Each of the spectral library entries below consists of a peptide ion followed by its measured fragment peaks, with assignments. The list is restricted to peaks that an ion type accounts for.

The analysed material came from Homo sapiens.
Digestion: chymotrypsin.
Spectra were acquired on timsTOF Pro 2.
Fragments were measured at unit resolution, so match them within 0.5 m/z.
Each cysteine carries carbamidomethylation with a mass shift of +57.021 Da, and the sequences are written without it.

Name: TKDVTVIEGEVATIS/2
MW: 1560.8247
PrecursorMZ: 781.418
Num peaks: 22
444.27 28 b4
490.31 16 y5
545.32 28 b5
616.34 19 a6
626.37 31 b6-H2O
644.38 100 b6
645.38 15 b6 isotope
672.37 44 b13^2+
728.91 35 b14^2+
757.46 82 b7
758.46 52 b7 isotope
772.43 35 precursor-H2O^2+
805.40 33 y8
806.40 14 y8 isotope
886.49 36 b8
918.48 26 y9
943.50 16 b9
1072.54 24 b10
1171.59 16 b11
1325.67 25 b13-H2O
1343.68 20 b13
1344.67 18 b13 isotope
Certainty: very strong, 99%

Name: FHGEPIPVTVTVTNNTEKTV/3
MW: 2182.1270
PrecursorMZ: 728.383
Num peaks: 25
347.26 11 y3
471.22 18 b4
489.78 34 b9^2+
530.31 34 b10-H2O^2+
553.81 9 y10^2+
568.27 11 b5
589.83 17 b11^2+
630.36 38 b12-H2O^2+
681.36 100 b6
682.36 49 b6 isotope
689.88 9 b13^2+
722.72 25 precursor-H2O^3+
751.91 13 y14^2+
805.41 22 y7
877.46 16 b8
888.44 14 y8-H2O
906.45 49 y8
907.46 21 y8 isotope
960.49 28 b9-H2O
978.51 16 b9
983.50 14 b18^2+
1005.51 25 y9
1034.02 16 b19^2+
1077.58 16 b10
1106.55 32 y10
Certainty: very strong, 99%